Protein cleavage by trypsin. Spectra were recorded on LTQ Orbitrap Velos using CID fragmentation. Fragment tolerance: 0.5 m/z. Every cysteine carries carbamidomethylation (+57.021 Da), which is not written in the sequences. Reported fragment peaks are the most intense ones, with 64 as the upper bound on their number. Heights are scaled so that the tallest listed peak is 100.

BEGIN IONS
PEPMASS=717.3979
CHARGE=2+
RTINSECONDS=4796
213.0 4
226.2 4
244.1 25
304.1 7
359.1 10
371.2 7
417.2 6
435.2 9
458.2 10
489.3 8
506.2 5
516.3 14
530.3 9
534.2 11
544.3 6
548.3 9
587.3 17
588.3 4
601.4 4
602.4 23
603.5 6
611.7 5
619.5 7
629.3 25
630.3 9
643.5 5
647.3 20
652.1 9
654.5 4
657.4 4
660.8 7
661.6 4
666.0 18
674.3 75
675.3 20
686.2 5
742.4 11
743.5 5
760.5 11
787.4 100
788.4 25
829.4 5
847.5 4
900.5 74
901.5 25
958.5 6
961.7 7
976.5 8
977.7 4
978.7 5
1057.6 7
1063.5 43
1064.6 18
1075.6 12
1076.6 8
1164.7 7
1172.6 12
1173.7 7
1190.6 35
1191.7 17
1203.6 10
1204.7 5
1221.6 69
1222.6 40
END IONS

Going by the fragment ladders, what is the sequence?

In neutral form, the 2+ precursor at m/z 717.3979 has a mass of 1432.781 Da.

y series, read from the C-terminus, beginning at water plus a proton (19.018):
y2 244.1: +225.1 = perhaps K/Q + P (order unknown)
y3 359.1: +115.0 = D
y4 458.2: +99.1 = V
y5 587.3: +129.1 = E
y6 674.3: +87.0 = S
y7 787.4: +113.1 = L/I
y8 900.5: +113.1 = L/I
y9 1063.5: +163.0 = Y
y10 1164.7: +101.2 = T
y11 1221.6: +56.9 = G
Last y ion to whole peptide (MH+): 212.2 = perhaps D + P, or L/I + V (order unknown)

With a proton (1.007) as the starting point, the b ladder from the N-terminus reads:
b2 213.0: +212.0 = perhaps D + P, or L/I + V (order unknown)
b4 371.2: +158.2 = perhaps A + S, or G + T (order unknown)
b5 534.2: +163.0 = Y
b6 647.3: +113.1 = L/I
b7 760.5: +113.2 = L/I
b8 847.5: +87.0 = S
b9 976.5: +129.0 = E
b10 1075.6: +99.1 = V
b11 1190.6: +115.0 = D
From the end of the b ladder to the whole peptide (MH+, less water): 225.2 = perhaps K/Q + P (order unknown)

Result: <gap 212.0>GTYLLSEVD<gap 225.1>, incomplete where a mass is shown. Mass does not tell L from I, so L stands for either.

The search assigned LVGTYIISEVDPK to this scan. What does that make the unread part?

212.0 = LV (calculated 212.152)
225.1 = PK (calculated 225.148)
Whole peptide: calculated 1432.781 Da, measured 1432.781.

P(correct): 99%
Annotated peaks: 244.1 is y2+ +PK; 359.1 is y3+ +D; 458.2 is y4+ +V; 587.3 is y5+ +E; 674.3 is y6+ +S; 787.4 is y7+ +I; 900.5 is y8+ +I; 1063.5 is y9+ +Y; 1164.7 is y10+ +T; 1221.6 is y11+ +G; 660.8 is y12++ +V; 213.0 is b2+ +LV; 371.2 is b4+ +GT; 534.2 is b5+ +Y; 647.3 is b6+ +I; 760.5 is b7+ +I; 847.5 is b8+ +S; 976.5 is b9+ +E; 1075.6 is b10+ +V; 1190.6 is b11+ +D; 226.2 is y2-H2O+; 657.4 is y6-NH3+; 1203.6 is y11-H2O+; 602.4 is y11-H2O++; 652.1 is y12-H2O++; 516.3 is b5-H2O+; 629.3 is b6-H2O+; 742.4 is b7-H2O+; 829.4 is b8-H2O+; 958.5 is b9-H2O+; 1057.6 is b10-H2O+; 1172.6 is b11-H2O+; 506.2 is a5+; 619.5 is a6+; 588.3 is y5+ iso1; 630.3 is b6-H2O+ iso1; 675.3 is y6+ iso1; 743.5 is b7-H2O+ iso1; 788.4 is y7+ iso1; 901.5 is y8+ iso1; 977.7 is b9+ iso1; 1064.6 is y9+ iso1; 1076.6 is b10+ iso1; 1173.7 is b11-H2O+ iso1; 1191.7 is b11+ iso1; 1222.6 is y11+ iso1